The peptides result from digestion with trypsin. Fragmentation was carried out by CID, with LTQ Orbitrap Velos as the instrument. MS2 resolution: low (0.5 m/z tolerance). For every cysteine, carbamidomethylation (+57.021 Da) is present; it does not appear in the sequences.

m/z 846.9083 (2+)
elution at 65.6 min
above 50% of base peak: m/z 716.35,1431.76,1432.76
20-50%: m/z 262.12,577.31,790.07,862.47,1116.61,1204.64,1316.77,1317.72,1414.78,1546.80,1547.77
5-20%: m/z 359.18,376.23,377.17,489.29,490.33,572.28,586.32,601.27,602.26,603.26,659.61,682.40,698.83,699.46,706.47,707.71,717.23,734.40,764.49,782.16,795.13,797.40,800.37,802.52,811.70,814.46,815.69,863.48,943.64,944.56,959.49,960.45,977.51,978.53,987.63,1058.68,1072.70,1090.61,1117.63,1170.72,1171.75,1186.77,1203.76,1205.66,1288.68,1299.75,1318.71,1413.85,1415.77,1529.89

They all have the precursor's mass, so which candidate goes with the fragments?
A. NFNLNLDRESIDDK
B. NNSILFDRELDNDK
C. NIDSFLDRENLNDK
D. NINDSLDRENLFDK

Candidate A, NFNLNLDRESIDDK. Matched b and y ions per candidate: 23 for A, 10 for B, 14 for C and 7 for D.

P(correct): 0.90
Annotated peaks: 262.12 y2 or b2, 359.18 b3-NH3 or y3-H2O, 376.23 b3, 377.17 y3, 489.29 b4, 490.33 y4, 577.31 y5, 586.32 b5-NH3, 603.26 b5, 659.61 y11++, 699.46 b6-NH3, 706.47 y6, 790.07 y13++, 814.46 b7-NH3, 862.47 y7, 863.48 y7 M+1, 959.49 y8-H2O, 977.51 y8, 978.53 y8 M+1, 987.63 b8, 1090.61 y9, 1116.61 b9, 1117.63 b9 M+1, 1203.76 b10, 1204.64 y10, 1205.66 y10 M+1, 1288.68 a11, 1299.75 y11-H2O or b11-NH3, 1316.77 b11, 1317.72 y11, 1318.71 y11 M+1, 1414.78 b12-NH3 or y12-NH3, 1431.76 y12, 1432.76 y12 M+1, 1529.89 b13-NH3, 1546.80 b13, 1547.77 b13 M+1